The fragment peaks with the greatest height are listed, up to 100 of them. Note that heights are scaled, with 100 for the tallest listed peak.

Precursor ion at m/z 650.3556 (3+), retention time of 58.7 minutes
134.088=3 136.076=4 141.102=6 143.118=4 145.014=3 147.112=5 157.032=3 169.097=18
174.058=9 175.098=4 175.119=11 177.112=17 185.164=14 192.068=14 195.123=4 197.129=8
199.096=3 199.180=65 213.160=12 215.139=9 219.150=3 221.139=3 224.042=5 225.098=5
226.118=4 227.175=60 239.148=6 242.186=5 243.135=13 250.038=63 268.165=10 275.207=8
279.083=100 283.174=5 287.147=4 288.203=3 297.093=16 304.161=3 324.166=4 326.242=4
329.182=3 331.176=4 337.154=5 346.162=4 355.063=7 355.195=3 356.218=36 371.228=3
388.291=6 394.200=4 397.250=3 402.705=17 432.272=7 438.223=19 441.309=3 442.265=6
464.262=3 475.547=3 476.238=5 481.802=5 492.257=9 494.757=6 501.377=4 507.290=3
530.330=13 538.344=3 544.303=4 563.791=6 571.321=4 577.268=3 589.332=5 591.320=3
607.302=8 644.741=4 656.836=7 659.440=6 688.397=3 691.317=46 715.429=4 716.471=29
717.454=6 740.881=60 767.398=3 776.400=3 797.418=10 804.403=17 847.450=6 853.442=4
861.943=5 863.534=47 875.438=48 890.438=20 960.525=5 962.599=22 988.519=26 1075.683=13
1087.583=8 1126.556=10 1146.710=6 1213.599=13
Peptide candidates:
- LLEIPAVSHVC(pam)ADLLER 99%
Mods: propionamide on C11; Chemical formula: C86H145N23O26S; Precursor error: -0.1 ppm; Share of listed intensity explained: 30%; Bonds covered: 10 of 16; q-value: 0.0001; Protein match: Zinc finger and BTB domain-containing protein 7A (Zbtb7a, O88939); Protein's organism: Mus musculus; Observed mass: 1948.045 Da; Residues the ladder does not order: P5-A6, H9-V10, C11-D13
Ion assignments: [(175.119, "y(1)"), (199.180, "a(2)"), (227.175, "b(2)"), (268.165, "internal PAV"), (304.161, "y(2)"), (324.166, "internal VSH"), (355.195, "internal PAVS"), (356.218, "b(3)"), (492.257, "internal PAVSH"), (530.330, "y(4)"), (563.791, "y(9)++"), (591.320, "internal PAVSHV"), (607.302, "y(10)++"), (656.836, "y(11)++"), (740.881, "y(13)++"), (797.418, "y(14)++"), (861.943, "y(15)++"), (890.438, "y(7)"), (1126.556, "y(9)"), (1213.599, "y(10)")]

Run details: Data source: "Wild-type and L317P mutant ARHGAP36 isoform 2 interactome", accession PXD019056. In terms of species, the sample is from Mus musculus. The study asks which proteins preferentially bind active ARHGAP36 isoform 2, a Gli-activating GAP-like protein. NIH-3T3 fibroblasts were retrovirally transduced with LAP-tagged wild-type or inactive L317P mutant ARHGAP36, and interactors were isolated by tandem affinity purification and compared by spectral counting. The sample: strain: NIH-3T3; material: fibroblast cells; treatment: retroviral transduction of ARHGAP36-LAP; time: 24 hours after transduction; medium: DMEM with 10% calf serum; extract: LAP tandem affinity purification (anti-GFP and S-protein beads), on-bead digest. Digestion of the proteins employed trypsin.